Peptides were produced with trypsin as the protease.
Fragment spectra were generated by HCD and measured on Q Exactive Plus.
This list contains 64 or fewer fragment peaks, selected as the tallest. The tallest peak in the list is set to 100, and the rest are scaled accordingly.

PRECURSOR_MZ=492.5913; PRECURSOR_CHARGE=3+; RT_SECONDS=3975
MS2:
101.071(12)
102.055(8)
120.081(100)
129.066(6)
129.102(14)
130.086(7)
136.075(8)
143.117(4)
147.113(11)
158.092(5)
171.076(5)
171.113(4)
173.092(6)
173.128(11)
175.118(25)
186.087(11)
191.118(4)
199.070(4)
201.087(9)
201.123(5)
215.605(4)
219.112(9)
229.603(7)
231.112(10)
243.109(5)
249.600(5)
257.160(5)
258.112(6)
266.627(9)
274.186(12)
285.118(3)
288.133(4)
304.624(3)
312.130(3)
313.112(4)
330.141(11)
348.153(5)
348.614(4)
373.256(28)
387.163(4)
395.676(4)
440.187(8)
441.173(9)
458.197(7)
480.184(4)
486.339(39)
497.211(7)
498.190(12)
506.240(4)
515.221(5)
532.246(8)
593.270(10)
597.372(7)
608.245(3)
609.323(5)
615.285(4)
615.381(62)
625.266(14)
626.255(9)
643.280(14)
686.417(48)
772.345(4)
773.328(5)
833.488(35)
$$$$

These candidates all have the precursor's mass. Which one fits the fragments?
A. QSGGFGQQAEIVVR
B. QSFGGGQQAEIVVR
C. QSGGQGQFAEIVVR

Best fit: C
Matched b and y ion counts: 7 for A, 6 for B and 11 for C.

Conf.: near certain
Explained peaks: y1 (175.12) | y2 (274.19) | y3 (373.26) | y4 (486.34) | y5 (615.38) | y6 (686.42) | y7 (833.49) | b4 (330.14) | b5 (458.20) | b6 (515.22) | b7 (643.28) | y1-NH3 (158.09) | y2-NH3 (257.16) | y5-H2O (597.37) | b2-NH3 (199.07) | b4-H2O (312.13) | b4-NH3 (313.11) | b5-H2O (440.19) | b5-NH3 (441.17) | b6-H2O (497.21) | b6-NH3 (498.19) | b7-H2O (625.27) | b7-NH3 (626.26) | a1 (101.07) | a7 (615.29) | internal AE-CO (173.09) | internal GQ (186.09) | internal FA-CO (191.12) | internal AE (201.09) | internal FA (219.11) | internal GGQ (243.11) | internal FAE (348.15) | imm. E (102.06) | imm. F (120.08)